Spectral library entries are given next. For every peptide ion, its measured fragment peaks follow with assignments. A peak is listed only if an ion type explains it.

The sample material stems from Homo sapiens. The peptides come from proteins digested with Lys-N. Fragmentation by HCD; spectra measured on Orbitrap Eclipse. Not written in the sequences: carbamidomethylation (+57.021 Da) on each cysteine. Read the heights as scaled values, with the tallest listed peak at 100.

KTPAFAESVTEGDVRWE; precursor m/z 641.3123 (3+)
120.081 28 imm F
141.102 8 int(PA-28)
159.092 8 imm W
169.095 6 int(PA)
201.124 9 int(VT)
203.102 21 int(TE-28)
231.097 10 int(TE)
316.165 12 int(PAF)
416.712 9 b8^2+
490.240 19 y3
516.245 16 int(PAFAE)
545.298 10 b5
589.304 89 y4
603.273 12 int(PAFAES)
616.343 15 b6
704.329 20 y5
745.384 18 b7
761.353 100 y6
814.405 32 b8-18
832.417 23 b8
872.386 8 y7-18
890.399 52 y7
903.493 9 a9
931.491 17 b9
991.440 83 y8
1014.511 14 b10-18
Probability: 0.99

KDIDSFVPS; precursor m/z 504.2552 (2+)
120.080 12 imm F
185.091 3 y2-18
203.102 100 y2
227.102 7 b2-17
244.128 15 b2
350.134 3 int(DSF)
357.210 4 b3
431.176 2 int(DIDS)
449.199 3 int(DSFV)
472.239 7 b4
559.270 6 b5
678.343 4 a6
688.327 5 b6-18
706.344 15 b6
777.409 8 a7
787.390 3 b7-18
805.402 12 b7
Probability: 0.99